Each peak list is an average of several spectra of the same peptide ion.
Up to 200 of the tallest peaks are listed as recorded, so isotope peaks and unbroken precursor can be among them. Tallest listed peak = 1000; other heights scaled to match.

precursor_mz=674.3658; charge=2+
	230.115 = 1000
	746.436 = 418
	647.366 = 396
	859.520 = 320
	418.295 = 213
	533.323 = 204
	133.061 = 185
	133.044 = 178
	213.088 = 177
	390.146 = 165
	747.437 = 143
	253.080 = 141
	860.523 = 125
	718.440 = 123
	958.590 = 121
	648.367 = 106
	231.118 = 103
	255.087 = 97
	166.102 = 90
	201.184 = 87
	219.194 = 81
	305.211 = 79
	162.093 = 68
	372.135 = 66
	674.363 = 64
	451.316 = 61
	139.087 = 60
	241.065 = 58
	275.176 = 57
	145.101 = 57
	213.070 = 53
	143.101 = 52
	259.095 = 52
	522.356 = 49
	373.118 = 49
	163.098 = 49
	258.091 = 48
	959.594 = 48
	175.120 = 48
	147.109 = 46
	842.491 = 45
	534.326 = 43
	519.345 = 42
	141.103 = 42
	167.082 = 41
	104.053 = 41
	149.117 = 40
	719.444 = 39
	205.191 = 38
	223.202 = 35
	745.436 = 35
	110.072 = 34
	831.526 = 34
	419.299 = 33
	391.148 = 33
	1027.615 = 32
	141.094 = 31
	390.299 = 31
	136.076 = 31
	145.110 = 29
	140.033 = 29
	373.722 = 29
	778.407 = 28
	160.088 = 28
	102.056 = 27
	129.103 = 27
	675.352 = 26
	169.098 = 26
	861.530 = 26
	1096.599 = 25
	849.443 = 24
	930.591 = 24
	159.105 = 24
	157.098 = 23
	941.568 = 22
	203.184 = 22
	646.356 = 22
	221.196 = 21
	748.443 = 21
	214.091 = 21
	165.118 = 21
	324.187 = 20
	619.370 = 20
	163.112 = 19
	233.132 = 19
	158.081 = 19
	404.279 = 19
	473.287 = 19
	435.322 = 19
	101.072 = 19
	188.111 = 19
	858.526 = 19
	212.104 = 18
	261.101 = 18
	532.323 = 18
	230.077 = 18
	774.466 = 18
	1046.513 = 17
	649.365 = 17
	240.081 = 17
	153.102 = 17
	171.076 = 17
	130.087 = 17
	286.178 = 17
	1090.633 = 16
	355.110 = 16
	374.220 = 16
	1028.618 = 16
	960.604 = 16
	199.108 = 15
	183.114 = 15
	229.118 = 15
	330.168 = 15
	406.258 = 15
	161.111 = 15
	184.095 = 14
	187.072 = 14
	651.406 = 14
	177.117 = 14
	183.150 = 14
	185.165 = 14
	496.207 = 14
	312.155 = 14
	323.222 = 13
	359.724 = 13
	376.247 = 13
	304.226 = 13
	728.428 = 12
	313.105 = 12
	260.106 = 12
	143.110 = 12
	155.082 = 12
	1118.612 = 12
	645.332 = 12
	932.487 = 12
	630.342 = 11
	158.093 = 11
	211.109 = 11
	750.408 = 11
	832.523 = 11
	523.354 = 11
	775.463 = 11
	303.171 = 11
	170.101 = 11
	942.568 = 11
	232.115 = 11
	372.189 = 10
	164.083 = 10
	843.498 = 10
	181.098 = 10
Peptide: [iTRAQ8plex]-IDNVLVC[Carbamidomethyl]PN 99%
PTMs: an iTRAQ 8-plex tag on the N-terminus and carbamidomethylation on C7; Chemical formula: C51[13C]7H98N15[15N]O18S; Calculated mass: 1346.7171 Da; Intensity explained: 63%; Cleavages seen: 8 of 8; Protein: Aspartate carbamoyltransferase regulatory chain (pyrI, P0A7F3)
Annotation: 133.044 (immonium C(cam)), 133.061 (y1), 212.104 (y2-H2O), 213.088 (y2-NH3), 214.091 (y2-NH3 isotope), 230.077 (int. DN), 230.115 (y2), 231.118 (y2 isotope), 232.115 (int. VC[Carbamidomethyl]-CO), 258.091 (int. C[Carbamidomethyl]P), 260.106 (int. VC[Carbamidomethyl]), 305.211 (intact tag), 372.135 (y3-H2O), 373.118 (y3-NH3), 390.146 (y3), 390.299 (a1), 391.148 (y3 isotope), 418.295 (b1), 419.299 (b1 isotope), 533.323 (b2), 534.326 (b2 isotope), 619.370 (a3), 630.342 (b3-NH3), 647.366 (b3), 648.367 (b3 isotope), 649.365 (b3 2nd isotope), 674.363 (p^2), 718.440 (a4), 719.444 (a4 isotope), 728.428 (b4-H2O), 746.436 (b4), 747.437 (b4 isotope), 748.443 (b4 2nd isotope), 831.526 (a5), 832.523 (a5 isotope), 842.491 (b5-NH3), 843.498 (b5-NH3 isotope), 859.520 (b5), 860.523 (b5 isotope), 861.530 (b5 2nd isotope), 930.591 (a6), 941.568 (b6-NH3), 942.568 (b6-NH3 isotope), 958.590 (b6), 959.594 (b6 isotope), 960.604 (b6 2nd isotope), 1090.633 (a7), 1118.612 (b7)

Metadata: Source species: Escherichia coli. The experiment used HCD for fragmentation.